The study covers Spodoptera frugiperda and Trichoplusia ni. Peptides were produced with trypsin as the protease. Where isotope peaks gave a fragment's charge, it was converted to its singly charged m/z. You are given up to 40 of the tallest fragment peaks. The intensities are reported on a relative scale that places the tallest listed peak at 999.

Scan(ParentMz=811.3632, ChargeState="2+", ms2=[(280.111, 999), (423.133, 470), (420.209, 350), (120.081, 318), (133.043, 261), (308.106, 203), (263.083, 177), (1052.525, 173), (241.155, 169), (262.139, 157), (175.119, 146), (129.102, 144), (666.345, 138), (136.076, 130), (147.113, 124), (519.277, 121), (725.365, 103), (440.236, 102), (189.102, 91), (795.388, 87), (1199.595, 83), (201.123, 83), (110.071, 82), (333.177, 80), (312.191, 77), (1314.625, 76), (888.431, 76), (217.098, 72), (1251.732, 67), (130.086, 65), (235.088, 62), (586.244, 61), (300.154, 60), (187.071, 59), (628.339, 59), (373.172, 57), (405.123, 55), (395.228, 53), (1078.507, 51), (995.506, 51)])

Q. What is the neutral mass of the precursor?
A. 1620.712 Da, calculated as (m/z − 1.00728) × 2.

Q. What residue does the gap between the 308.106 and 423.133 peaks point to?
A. A gap of 115.027 fits aspartate (D), residue mass 115.027.

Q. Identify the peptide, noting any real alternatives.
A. C(cam)FDFGSIEFVSADK
Conf.: 99%
Competing matches: none in contention

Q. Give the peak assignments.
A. Imm-F = 120.081; y1-H2O = 129.102; y1-NH3 = 130.086; a1 = 133.043; y1 = 147.113; AD internal = 187.071; SI internal = 201.123; y2 = 262.139; a2 = 280.111; b2 = 308.106; y3 = 333.177; VSAD internal = 373.172; b3-H2O = 405.123; y4 = 420.209; b3 = 423.133; y5 = 519.277; y6 = 666.345; y7 = 795.388; y9 = 995.506; y10 = 1052.525; y11 = 1199.595; y12 = 1314.625

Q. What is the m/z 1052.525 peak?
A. The peak at m/z 1052.525 is y10: the last 10 residues (GSIEFVSADK), charge 1+.

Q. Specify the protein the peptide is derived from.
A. RING finger protein 17 (LOC118269664, A0A9R0D5I7, Spodoptera frugiperda), residues 591 to 604.

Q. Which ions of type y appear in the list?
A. y1, y2, y3, y4, y5, y6, y7, y9, y10, y11 and y12.

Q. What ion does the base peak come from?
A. Ion: a2. m/z: 280.111. Corresponds to the first 2 residues (CF), charge 1+, minus CO.